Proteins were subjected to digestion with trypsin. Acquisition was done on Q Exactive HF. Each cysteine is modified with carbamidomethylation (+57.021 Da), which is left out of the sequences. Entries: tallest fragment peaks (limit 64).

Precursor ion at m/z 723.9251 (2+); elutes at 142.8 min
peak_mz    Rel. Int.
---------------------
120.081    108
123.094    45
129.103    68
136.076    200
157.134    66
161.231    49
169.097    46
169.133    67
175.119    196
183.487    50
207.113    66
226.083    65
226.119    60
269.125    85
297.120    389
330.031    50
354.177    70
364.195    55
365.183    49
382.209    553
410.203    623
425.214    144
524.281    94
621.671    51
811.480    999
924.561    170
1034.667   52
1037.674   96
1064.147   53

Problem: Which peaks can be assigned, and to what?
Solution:
175.119  y1
811.480  y7
924.561  y8
226.083  b2
297.120  b3
410.203  b4
269.125  a3
382.209  a4
226.119  int. PQ
354.177  int. PQQ
425.214  int. PQQA
524.281  int. PQQAV

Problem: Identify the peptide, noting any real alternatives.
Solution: (pyro)-QNAILIPQQAVIR [99%]

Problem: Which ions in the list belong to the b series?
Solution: b2, b3 and b4.